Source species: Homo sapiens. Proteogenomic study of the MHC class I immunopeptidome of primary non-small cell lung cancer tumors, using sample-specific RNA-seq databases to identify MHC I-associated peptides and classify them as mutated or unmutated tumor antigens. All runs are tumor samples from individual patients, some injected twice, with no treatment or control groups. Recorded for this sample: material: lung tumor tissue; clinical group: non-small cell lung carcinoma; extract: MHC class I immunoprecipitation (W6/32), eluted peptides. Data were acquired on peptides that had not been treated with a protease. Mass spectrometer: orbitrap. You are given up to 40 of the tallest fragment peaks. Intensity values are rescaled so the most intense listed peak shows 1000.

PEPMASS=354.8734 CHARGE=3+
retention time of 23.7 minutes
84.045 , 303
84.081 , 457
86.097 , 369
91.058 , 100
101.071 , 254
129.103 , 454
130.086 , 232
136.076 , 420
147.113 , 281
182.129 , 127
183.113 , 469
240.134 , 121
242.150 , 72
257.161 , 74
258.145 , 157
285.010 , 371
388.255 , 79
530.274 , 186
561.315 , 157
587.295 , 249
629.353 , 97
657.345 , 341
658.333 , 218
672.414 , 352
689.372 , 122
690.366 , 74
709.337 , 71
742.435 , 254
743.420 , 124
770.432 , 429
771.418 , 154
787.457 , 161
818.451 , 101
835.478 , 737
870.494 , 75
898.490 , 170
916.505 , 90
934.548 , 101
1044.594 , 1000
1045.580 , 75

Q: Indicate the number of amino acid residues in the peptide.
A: Its length is 9 residues.

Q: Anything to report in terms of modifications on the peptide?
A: None to report.

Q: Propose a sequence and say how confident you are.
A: QVYRGALQK
Reliability: 99%

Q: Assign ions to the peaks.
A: 147.113 is y1, 388.255 is y3, 672.414 is y6, 835.478 is y7, 934.548 is y8, 916.505 is b8, 129.103 is y1-H2O, 130.086 is y1-NH3, 257.161 is y2-H2O, 258.145 is y2-NH3, 818.451 is y7-NH3, 530.274 is b4-NH3, 587.295 is b5-NH3, 657.345 is b6-H2O, 658.333 is b6-NH3, 770.432 is b7-H2O, 771.418 is b7-NH3, 898.490 is b8-H2O, 101.071 is a1, 242.150 is int(LQ), 84.045 is Imm-Q-NH3, 84.081 is Imm-K-NH3, 86.097 is Imm-L/I, 136.076 is Imm-Y